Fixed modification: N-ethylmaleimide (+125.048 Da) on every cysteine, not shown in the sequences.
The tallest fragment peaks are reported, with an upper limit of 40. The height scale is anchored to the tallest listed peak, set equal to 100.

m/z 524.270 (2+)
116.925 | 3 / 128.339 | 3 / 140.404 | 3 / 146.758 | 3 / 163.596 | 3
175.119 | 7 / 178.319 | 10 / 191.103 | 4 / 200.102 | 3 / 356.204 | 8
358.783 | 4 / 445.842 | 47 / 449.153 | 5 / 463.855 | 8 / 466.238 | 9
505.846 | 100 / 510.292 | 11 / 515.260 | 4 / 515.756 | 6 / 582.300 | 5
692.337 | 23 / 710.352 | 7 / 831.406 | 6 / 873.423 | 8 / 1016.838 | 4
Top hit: AQRPEGAYR [confident]
Modified residues: none | Theoretical neutral mass: 1046.5257 Da | Explained intensity: 29% | Backbone bonds with an ion: 5 of 8 | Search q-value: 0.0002 | Observed mass: 1046.525 Da | Cleavage: one end was not made by the enzyme
Matched peaks:
116.925 | 3 <unknown> / 128.339 | 3 <unknown> / 140.404 | 3 <unknown> / 146.758 | 3 <unknown> / 163.596 | 3 <unknown>
175.119 | 7 <y(1)> / 178.319 | 10 <unknown> / 191.103 | 4 <unknown> / 200.102 | 3 <b(2)> / 356.204 | 8 <b(3)>
358.783 | 4 <unknown> / 445.842 | 47 <unknown> / 449.153 | 5 <unknown> / 463.855 | 8 <unknown> / 466.238 | 9 <y(4)>
505.846 | 100 <unknown> / 510.292 | 11 <unknown> / 515.260 | 4 <prec-18^2> / 515.756 | 6 <prec-17^2> / 582.300 | 5 <b(5)>
692.337 | 23 <y(6)> / 710.352 | 7 <b(7)> / 831.406 | 6 <y(7)-17> / 873.423 | 8 <b(8)> / 1016.838 | 4 <unknown>

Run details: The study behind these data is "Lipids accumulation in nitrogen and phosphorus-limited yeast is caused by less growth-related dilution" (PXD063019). Species in the dataset: Yarrowia lipolytica and Rhodotorula toruloides. Sample details: strain: IFO0880; material: cells; method: label-free data-dependent acquisition, Orbitrap Fusion Lumos. Cleavage enzyme: trypsin. Fragmentation was done with HCD.